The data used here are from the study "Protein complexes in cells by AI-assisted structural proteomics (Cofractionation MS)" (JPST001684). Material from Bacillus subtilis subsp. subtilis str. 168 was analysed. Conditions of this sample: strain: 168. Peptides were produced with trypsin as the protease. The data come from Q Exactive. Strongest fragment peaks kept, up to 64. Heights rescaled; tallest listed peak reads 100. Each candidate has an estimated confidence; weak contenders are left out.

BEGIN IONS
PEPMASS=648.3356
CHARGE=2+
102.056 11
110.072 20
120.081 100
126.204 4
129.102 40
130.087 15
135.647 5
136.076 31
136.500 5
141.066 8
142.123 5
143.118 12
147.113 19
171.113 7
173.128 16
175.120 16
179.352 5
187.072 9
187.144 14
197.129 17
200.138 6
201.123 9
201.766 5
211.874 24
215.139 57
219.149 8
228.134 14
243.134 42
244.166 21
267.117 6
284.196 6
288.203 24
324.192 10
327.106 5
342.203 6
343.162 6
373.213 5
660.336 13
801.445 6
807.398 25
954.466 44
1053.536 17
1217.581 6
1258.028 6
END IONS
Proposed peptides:
1) ELVFFQEDLR, very strong
PTMs: none | Theoretical neutral mass: 1294.6558 Da | Matched intensity: 50% | Bonds covered: 6 of 9 | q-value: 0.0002 | From protein: Probable licABCH operon regulator (licR, P46321) | Protein's organism: Bacillus subtilis | Neutral mass: 1294.657 Da
Interpreted peaks: 175.120 y1 | 288.203 y2 | 660.336 y5 | 807.398 y6 | 954.466 y7 | 1053.536 y8 | 243.134 b2 | 342.203 b3 | 324.192 b3-H2O | 102.056 a1 | 215.139 a2 | 120.081 imm. F